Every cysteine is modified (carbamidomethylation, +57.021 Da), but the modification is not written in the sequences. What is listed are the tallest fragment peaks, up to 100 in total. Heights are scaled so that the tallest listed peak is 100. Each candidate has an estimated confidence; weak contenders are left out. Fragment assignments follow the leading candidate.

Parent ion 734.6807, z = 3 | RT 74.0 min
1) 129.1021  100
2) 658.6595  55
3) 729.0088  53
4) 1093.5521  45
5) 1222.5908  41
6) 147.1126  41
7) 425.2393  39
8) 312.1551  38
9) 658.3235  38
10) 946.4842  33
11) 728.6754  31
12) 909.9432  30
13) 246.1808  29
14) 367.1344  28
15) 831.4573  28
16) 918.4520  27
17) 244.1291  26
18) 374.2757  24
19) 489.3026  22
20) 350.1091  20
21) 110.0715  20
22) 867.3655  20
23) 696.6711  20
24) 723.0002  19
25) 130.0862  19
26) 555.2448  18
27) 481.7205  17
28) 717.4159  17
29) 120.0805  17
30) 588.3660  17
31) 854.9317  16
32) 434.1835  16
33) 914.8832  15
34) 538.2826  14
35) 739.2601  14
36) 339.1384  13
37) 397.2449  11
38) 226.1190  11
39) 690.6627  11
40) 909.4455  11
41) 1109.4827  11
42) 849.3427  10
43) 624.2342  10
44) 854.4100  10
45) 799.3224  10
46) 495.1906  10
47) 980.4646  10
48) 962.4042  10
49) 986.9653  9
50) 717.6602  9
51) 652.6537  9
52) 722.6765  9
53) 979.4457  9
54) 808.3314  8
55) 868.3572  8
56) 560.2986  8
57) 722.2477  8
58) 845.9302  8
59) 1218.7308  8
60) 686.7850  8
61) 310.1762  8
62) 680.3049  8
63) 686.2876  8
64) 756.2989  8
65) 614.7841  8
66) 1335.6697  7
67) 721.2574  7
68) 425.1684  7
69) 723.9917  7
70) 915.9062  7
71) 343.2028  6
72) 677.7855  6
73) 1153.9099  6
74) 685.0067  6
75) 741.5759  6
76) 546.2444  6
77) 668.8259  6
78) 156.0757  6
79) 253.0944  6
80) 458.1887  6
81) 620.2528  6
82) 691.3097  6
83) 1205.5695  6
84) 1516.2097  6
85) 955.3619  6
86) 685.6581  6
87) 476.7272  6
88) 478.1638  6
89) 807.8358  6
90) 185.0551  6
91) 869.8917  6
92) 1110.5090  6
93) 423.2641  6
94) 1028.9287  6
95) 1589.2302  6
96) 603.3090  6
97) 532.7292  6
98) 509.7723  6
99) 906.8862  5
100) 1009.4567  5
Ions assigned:
m/z 110.0715: imm H
m/z 120.0805: imm F
m/z 129.1021: y1-H2O
m/z 130.0862: y1-NH3
m/z 147.1126: y1
m/z 244.1291: internal-DK
m/z 246.1808: y2
m/z 253.0944: internal-N(deam)H
m/z 339.1384: a3
m/z 350.1091: b3-NH3
m/z 367.1344: b3
m/z 374.2757: y3
m/z 434.1835: b7²⁺
m/z 458.1887: internal-DNEV
m/z 478.1638: b4-NH3
m/z 481.7205: b8-H2O²⁺
m/z 489.3026: y4
m/z 495.1906: b4
m/z 538.2826: y9-H2O²⁺
m/z 546.2444: b9-H2O²⁺
m/z 555.2448: b9²⁺
m/z 588.3660: y5
m/z 624.2342: b5
m/z 658.3235: y16³⁺
m/z 658.6595: y16³⁺ iso1
m/z 677.7855: b11-NH3²⁺
m/z 686.2876: b11²⁺
m/z 686.7850: b11²⁺ iso1
m/z 717.4159: y6
m/z 721.2574: b6-H2O
m/z 722.2477: b6-NH3
m/z 728.6754: p-H2O³⁺
m/z 729.0088: p-NH3³⁺
m/z 739.2601: b6
m/z 799.3224: b13-NH3²⁺
m/z 807.8358: b13²⁺
m/z 808.3314: b13²⁺ iso1
m/z 831.4573: y7
m/z 849.3427: b7-H2O
m/z 854.4100: y14²⁺
m/z 867.3655: b7
m/z 909.4455: y15-H2O²⁺
m/z 909.9432: y15-NH3²⁺
m/z 914.8832: b15²⁺
m/z 918.4520: y15²⁺
m/z 946.4842: y8
m/z 986.9653: y16²⁺
m/z 1093.5521: y9
m/z 1109.4827: b9
m/z 1205.5695: y10-NH3
m/z 1222.5908: y10
m/z 1335.6697: y11
Best candidate: NN(deam)HQEDKIEFDNEVDKVK
How sure: likely, 65%
Alternatives: N(deam)NHQEDKIEFDNEVDKVK (long shot, 35%)
The site of the modification is ambiguous.
Protein match: Receptor-type tyrosine-protein phosphatase C (PTPRC, P08575) | Residues: 1239-1256 | Neutral mass: 2201.020 Da

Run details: The sample was obtained from Homo sapiens. Digestion of the proteins employed trypsin. Ion dissociation was performed by HCD.